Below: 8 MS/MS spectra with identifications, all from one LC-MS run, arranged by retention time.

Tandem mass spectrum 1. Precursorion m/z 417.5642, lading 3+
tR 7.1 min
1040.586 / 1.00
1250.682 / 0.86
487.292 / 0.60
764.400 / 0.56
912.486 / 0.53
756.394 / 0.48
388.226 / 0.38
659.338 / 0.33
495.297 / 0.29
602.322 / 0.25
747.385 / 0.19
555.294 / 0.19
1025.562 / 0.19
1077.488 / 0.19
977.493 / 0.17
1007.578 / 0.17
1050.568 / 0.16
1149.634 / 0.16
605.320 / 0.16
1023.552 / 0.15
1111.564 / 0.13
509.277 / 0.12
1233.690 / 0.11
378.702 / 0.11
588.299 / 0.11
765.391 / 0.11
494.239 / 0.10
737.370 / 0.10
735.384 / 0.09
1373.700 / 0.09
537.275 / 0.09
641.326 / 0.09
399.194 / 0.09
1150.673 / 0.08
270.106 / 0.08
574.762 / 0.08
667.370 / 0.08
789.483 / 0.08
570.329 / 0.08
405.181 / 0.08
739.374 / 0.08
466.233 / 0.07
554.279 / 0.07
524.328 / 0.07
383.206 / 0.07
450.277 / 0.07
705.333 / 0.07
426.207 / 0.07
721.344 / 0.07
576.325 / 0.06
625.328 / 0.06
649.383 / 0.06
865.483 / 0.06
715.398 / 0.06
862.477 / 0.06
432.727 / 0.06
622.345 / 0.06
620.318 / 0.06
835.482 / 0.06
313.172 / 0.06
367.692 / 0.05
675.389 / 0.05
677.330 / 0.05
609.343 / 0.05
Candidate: (-17.03)-QVKRPGDVNVR
Conf.: 99%
Modifications: cyclisation to pyroglutamate on the N-terminus; Chemical formula: C53H91N19O16; Calculated monoisotopic mass: 1249.6891 Da; Precursor mass error: -14.6 ppm
Fragment matches: 388.226 [y3+] | 487.292 [y4+] | 602.322 [y5+] | 659.338 [y6+] | 756.394 [y7+] | 378.702 [y7++] | 912.486 [y8+] | 1040.586 [y9+] | 570.329 [y10++] | 495.297 [b4+] | 649.383 [b6+] | 764.400 [b7+] | 977.493 [b9+] | 641.326 [y6-H2O+] | 739.374 [y7-NH3+] | 1023.552 [y9-NH3+] | 747.385 [b7-NH3+] | 1250.682 [parent+] | 270.106 [internal-PGD] | 426.207 [internal-RPGD] | 765.391 [b7+ isotope]

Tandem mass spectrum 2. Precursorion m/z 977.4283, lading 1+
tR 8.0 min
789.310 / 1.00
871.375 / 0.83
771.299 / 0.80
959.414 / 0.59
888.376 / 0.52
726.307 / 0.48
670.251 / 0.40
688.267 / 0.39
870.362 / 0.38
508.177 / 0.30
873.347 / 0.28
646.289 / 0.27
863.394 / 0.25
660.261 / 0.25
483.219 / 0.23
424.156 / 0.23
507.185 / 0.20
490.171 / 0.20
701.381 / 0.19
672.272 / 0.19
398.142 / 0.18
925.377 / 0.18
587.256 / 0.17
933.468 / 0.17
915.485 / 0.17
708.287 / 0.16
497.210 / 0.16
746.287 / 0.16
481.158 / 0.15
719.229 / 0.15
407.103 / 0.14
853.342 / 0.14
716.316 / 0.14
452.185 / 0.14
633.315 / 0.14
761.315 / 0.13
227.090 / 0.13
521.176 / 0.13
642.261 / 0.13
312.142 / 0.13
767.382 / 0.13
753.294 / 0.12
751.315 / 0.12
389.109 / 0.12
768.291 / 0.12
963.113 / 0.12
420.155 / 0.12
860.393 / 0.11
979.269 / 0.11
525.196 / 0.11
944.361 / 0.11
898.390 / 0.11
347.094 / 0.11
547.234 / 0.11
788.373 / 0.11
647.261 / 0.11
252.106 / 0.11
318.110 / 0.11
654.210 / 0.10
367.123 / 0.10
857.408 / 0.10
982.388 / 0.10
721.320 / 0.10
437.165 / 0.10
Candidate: NHDGTYTVA
Conf.: 99%
Modifications: none; Chemical formula: C41H60N12O16; Calculated monoisotopic mass: 976.4250 Da; Precursor mass error: -4.1 ppm
Fragment matches: 726.307 [y7+] | 863.394 [y8+] | 252.106 [b2+] | 367.123 [b3+] | 424.156 [b4+] | 525.196 [b5+] | 688.267 [b6+] | 789.310 [b7+] | 888.376 [b8+] | 708.287 [y7-H2O+] | 507.185 [b5-H2O+] | 508.177 [b5-NH3+] | 670.251 [b6-H2O+] | 771.299 [b7-H2O+] | 870.362 [b8-H2O+] | 871.375 [b8-NH3+] | 497.210 [a5+] | 660.261 [a6+] | 761.315 [a7+] | 860.393 [a8+] | 959.414 [parent-H2O+] | 437.165 [internal-DGTY]

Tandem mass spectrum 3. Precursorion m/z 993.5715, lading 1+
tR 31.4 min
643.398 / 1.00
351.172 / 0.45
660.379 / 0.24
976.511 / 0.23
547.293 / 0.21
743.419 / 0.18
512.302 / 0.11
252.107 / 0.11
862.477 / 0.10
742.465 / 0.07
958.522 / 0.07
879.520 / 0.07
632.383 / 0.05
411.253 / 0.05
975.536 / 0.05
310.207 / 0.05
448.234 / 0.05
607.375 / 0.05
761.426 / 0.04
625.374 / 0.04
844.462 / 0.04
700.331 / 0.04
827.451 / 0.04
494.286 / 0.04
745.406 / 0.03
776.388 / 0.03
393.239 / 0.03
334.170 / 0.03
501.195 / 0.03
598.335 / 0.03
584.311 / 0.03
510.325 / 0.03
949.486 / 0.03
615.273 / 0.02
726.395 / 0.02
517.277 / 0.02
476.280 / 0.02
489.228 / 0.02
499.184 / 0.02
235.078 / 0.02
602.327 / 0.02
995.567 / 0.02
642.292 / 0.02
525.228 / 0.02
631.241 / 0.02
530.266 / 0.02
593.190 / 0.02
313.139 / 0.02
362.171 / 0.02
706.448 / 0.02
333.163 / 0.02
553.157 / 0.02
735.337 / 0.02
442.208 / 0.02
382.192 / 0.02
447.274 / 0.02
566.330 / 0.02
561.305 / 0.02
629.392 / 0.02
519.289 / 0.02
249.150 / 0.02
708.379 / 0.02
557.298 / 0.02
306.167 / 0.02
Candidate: NHVPVITTL
Conf.: 99%
Modifications: none; Chemical formula: C45H76N12O13; Calculated monoisotopic mass: 992.5655 Da; Precursor mass error: -1.3 ppm
Fragment matches: 447.274 [y4+] | 643.398 [y6+] | 742.465 [y7+] | 879.520 [y8+] | 252.107 [b2+] | 351.172 [b3+] | 448.234 [b4+] | 547.293 [b5+] | 660.379 [b6+] | 761.426 [b7+] | 862.477 [b8+] | 530.266 [b5-NH3+] | 743.419 [b7-H2O+] | 844.462 [b8-H2O+] | 632.383 [a6+] | 310.207 [internal-PVI] | 411.253 [internal-PVIT] | 512.302 [internal-PVITT]

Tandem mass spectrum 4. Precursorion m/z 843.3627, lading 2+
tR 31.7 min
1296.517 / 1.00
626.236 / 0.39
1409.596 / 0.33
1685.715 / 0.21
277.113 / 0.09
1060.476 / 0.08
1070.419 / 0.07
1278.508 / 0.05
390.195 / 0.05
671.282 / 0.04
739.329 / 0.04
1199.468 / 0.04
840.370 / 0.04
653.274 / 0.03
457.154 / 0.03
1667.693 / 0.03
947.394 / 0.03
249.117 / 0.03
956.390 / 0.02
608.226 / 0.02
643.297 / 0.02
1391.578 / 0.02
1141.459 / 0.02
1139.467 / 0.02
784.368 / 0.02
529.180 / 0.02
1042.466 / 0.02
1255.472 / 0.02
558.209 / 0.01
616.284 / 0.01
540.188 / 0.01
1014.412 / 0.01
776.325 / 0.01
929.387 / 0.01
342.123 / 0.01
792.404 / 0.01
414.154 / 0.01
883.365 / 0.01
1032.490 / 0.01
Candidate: FELPEDDTIPDEEH
Conf.: 99%
Modifications: none; Chemical formula: C73H104N16O30; Calculated monoisotopic mass: 1684.7104 Da; Precursor mass error: +0.2 ppm
Fragment matches: 414.154 [y3+] | 529.180 [y4+] | 626.236 [y5+] | 739.329 [y6+] | 840.370 [y7+] | 1070.419 [y9+] | 1199.468 [y10+] | 1296.517 [y11+] | 1409.596 [y12+] | 277.113 [b2+] | 390.195 [b3+] | 616.284 [b5+] | 947.394 [b8+] | 1060.476 [b9+] | 608.226 [y5-H2O+] | 1278.508 [y11-H2O+] | 1391.578 [y12-H2O+] | 929.387 [b8-H2O+] | 1042.466 [b9-H2O+] | 249.117 [a2+] | 1032.490 [a9+] | 1685.715 [parent+] | 342.123 [internal-PED] | 457.154 [internal-PEDD] | 671.282 [internal-PEDDTI]

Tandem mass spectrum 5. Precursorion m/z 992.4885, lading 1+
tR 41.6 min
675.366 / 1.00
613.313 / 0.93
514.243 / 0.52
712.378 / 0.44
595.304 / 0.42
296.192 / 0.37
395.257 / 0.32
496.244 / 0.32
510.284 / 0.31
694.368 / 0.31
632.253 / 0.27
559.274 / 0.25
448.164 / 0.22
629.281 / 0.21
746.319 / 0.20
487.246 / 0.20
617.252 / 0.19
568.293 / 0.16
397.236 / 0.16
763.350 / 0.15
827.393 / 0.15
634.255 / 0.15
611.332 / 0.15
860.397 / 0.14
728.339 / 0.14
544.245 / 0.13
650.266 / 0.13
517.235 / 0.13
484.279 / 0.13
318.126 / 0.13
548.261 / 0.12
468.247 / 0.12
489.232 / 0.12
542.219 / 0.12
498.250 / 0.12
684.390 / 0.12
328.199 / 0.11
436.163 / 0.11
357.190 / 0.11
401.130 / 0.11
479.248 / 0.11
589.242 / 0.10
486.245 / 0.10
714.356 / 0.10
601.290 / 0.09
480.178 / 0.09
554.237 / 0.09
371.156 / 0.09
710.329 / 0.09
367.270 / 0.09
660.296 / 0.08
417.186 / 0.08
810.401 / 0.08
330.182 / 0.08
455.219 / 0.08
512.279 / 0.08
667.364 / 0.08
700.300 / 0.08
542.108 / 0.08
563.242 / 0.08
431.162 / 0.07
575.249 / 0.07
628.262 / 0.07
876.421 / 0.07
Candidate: SETPVVVDF
Conf.: 99%
Modifications: none; Chemical formula: C45H69N9O16; Calculated monoisotopic mass: 991.4862 Da; Precursor mass error: -5.0 ppm
Fragment matches: 479.248 [y4+] | 675.366 [y6+] | 318.126 [b3+] | 514.243 [b5+] | 613.313 [b6+] | 712.378 [b7+] | 827.393 [b8+] | 496.244 [b5-H2O+] | 595.304 [b6-H2O+] | 694.368 [b7-H2O+] | 486.245 [a5+] | 684.390 [a7+] | 296.192 [internal-PVV] | 395.257 [internal-PVVV] | 397.236 [internal-TPVV] | 510.284 [internal-PVVVD]

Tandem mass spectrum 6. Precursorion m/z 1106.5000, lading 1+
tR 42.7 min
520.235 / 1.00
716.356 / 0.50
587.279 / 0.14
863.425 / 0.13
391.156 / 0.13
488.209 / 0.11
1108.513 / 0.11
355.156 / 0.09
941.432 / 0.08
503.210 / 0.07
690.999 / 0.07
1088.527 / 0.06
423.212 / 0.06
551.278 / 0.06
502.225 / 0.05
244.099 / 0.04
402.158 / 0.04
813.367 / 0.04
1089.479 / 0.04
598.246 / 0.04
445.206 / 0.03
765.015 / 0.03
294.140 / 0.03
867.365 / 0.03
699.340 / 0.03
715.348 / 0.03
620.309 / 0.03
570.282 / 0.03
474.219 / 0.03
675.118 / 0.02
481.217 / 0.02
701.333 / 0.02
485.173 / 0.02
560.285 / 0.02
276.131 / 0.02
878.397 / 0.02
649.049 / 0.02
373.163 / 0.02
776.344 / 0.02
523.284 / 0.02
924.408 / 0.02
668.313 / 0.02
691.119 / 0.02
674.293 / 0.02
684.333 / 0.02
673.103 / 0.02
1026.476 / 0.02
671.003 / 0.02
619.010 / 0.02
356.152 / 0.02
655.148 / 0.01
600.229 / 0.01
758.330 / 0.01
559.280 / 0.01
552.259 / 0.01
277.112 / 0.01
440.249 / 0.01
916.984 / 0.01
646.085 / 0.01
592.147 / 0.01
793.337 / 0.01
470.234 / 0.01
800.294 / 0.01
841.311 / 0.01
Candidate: NEFPVPEQF
Conf.: 99%
Modifications: none; Chemical formula: C52H71N11O16; Calculated monoisotopic mass: 1105.5080 Da; Precursor mass error: -13.8 ppm
Fragment matches: 294.140 [y2+] | 520.235 [y4+] | 716.356 [y6+] | 863.425 [y7+] | 391.156 [b3+] | 488.209 [b4+] | 587.279 [b5+] | 684.333 [b6+] | 813.367 [b7+] | 941.432 [b8+] | 276.131 [y2-H2O+] | 502.225 [y4-H2O+] | 503.210 [y4-NH3+] | 699.340 [y6-NH3+] | 924.408 [b8-NH3+] | 559.280 [a5+] | 1089.479 [parent-NH3+] | 277.112 [internal-EF] | 355.156 [internal-PEQ] | 551.278 [internal-PVPEQ]

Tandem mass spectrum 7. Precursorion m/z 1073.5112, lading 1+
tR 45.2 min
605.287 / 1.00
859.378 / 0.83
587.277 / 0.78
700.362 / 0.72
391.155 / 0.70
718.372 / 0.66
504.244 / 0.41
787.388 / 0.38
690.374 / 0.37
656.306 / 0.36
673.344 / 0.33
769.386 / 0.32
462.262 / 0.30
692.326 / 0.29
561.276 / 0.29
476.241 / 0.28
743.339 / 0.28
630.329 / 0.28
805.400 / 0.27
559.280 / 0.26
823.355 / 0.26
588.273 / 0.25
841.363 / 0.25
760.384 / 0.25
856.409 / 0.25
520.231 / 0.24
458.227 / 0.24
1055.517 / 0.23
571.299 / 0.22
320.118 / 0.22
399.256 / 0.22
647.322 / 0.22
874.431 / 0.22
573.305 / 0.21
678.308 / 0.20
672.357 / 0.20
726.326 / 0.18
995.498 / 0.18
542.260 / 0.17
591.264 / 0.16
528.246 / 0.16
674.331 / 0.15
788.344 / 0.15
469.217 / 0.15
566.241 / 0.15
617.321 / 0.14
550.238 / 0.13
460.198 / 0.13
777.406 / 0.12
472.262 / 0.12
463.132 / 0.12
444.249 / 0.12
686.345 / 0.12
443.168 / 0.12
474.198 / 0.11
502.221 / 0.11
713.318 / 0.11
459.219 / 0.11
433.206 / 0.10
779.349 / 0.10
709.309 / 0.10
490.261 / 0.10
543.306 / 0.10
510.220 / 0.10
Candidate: TIAGFDLSSY
Conf.: 99%
Modifications: none; Chemical formula: C49H72N10O17; Calculated monoisotopic mass: 1072.5077 Da; Precursor mass error: -3.5 ppm
Fragment matches: 469.217 [y4+] | 788.344 [y7+] | 859.378 [y8+] | 490.261 [b5+] | 605.287 [b6+] | 718.372 [b7+] | 805.400 [b8+] | 566.241 [y5-H2O+] | 713.318 [y6-H2O+] | 841.363 [y8-H2O+] | 587.277 [b6-H2O+] | 700.362 [b7-H2O+] | 787.388 [b8-H2O+] | 874.431 [b9-H2O+] | 462.262 [a5+] | 690.374 [a7+] | 777.406 [a8+] | 320.118 [internal-GFD] | 391.155 [internal-AGFD] | 433.206 [internal-GFDL] | 588.273 [b6-H2O+ isotope]

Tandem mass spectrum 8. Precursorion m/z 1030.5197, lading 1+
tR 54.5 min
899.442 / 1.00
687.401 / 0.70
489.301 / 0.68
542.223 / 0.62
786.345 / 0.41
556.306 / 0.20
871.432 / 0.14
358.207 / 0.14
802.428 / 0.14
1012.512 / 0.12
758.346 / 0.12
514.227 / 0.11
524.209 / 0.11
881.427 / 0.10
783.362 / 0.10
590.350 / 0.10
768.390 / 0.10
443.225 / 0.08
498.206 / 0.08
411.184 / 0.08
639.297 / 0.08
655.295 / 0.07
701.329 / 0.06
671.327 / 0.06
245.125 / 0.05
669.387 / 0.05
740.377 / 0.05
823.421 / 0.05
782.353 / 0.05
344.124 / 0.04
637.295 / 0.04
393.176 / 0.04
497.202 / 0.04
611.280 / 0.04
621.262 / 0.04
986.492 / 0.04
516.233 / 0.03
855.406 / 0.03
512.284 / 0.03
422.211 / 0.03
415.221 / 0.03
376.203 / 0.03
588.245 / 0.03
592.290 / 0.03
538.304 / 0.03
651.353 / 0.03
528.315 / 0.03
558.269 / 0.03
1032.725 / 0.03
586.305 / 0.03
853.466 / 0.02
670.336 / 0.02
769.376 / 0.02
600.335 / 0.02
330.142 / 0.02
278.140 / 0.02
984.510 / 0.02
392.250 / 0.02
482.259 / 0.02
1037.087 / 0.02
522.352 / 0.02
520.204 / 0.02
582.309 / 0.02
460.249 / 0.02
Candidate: MPDPTPFLL
Conf.: 99%
Modifications: none; Chemical formula: C49H75N9O13S; Calculated monoisotopic mass: 1029.5205 Da; Precursor mass error: -7.8 ppm
Fragment matches: 392.250 [y3+] | 489.301 [y4+] | 590.350 [y5+] | 687.401 [y6+] | 802.428 [y7+] | 344.124 [b3+] | 542.223 [b5+] | 786.345 [b7+] | 669.387 [y6-H2O+] | 524.209 [b5-H2O+] | 621.262 [b6-H2O+] | 881.427 [b8-H2O+] | 514.227 [a5+] | 758.346 [a7+] | 1012.512 [parent-H2O+] | 245.125 [internal-PF] | 358.207 [internal-PFL] | 411.184 [internal-PDPT] | 443.225 [internal-PTPF] | 556.306 [internal-PTPFL] | 655.295 [internal-PDPTPF]

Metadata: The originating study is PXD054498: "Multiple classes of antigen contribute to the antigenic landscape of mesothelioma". The sample was prepared from Homo sapiens. The sample: material: pleural effusion cells; clinical group: epithelioid malignant pleural mesothelioma; extract: HLA class I peptides (W6/32 immunoprecipitation). Peptides analyzed as is, no protease digest. The instrument in this experiment was Bruker Daltonics timsTOF series.